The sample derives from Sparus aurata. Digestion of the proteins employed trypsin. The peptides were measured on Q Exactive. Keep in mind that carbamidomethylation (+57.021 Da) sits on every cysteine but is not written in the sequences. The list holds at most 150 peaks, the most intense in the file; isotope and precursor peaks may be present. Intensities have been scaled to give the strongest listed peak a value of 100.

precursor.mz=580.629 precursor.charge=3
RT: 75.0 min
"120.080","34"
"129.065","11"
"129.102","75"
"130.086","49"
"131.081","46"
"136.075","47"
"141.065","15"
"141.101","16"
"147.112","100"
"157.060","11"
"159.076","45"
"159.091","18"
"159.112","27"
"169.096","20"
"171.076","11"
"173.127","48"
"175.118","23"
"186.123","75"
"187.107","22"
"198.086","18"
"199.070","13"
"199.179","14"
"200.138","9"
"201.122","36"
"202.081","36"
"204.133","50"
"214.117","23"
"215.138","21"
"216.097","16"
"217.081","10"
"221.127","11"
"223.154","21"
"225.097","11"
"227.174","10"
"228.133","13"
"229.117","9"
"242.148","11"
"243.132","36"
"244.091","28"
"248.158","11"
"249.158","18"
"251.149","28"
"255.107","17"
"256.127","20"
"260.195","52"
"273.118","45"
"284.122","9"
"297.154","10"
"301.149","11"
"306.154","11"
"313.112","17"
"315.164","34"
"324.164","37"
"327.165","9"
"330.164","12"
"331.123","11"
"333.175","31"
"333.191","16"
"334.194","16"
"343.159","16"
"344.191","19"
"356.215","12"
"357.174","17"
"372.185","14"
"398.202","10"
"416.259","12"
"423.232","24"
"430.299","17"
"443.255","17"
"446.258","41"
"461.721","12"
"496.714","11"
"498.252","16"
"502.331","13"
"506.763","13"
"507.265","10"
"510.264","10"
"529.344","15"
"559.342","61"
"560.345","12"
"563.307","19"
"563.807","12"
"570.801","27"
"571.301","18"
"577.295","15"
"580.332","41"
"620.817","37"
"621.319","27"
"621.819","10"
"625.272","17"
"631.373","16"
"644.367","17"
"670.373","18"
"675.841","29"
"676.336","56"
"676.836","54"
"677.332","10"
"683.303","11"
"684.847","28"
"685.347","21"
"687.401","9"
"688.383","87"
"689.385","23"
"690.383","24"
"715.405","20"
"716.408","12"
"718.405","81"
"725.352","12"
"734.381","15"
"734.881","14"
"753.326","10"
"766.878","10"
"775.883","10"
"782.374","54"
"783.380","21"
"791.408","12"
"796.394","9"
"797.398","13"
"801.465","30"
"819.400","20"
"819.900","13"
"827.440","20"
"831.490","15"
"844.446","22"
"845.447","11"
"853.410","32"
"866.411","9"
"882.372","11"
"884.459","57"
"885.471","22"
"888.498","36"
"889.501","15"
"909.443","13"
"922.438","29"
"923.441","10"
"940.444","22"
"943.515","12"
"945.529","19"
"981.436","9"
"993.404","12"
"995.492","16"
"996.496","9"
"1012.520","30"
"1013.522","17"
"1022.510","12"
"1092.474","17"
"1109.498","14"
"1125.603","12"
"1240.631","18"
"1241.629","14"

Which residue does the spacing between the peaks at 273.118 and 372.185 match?
Gap 99.067: valine (V), residue mass 99.068.

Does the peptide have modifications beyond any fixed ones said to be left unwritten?
No modifications to list.

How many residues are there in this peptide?
It has 16 residues.

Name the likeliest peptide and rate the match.
1. ASNVQDIQGHMEAVIK	near certain

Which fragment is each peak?
147.112	y1
129.102	y1-H2O
559.342	y5
884.459	y8
676.336	y12-NH3^2+
676.836	y12-NH3^2+ isotope
260.195	y2
130.086	y1-NH3
131.081	a2
159.076	b2
273.118	b3
620.817	y11^2+
1012.520	y9
675.841	y12-H2O^2+
684.847	y12^2+
621.319	y11^2+ isotope
690.383	y6
685.347	y12^2+ isotope
827.440	y7
563.307	y10^2+
344.191	a4
1240.631	y11
255.107	b3-H2O
357.174	QDI internal
430.299	y4
1013.522	y9 isotope
995.492	y9-NH3
343.159	VQD internal
498.252	y9-NH3^2+
141.065	b2-H2O
734.381	y13^2+
734.881	y13^2+ isotope
1241.629	y11 isotope
372.185	b4
506.763	y9^2+
563.807	y10^2+ isotope
560.345	y5 isotope
1125.603	y10
791.408	y14^2+
301.149	SNV internal
507.265	y9^2+ isotope
677.332	y12-NH3^2+ 2nd isotope
621.819	y11^2+ 2nd isotope
996.496	y9-NH3 isotope

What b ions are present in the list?
b2, b3 and b4.

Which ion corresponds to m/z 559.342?
For m/z 559.342, the assignment is y5: the last 5 residues (EAVIK), charge 1+.

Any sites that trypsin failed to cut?
No, none.

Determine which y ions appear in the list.
y1, y2, y4, y5, y6, y7, y8, y9, y10, y11, y12, y13 and y14.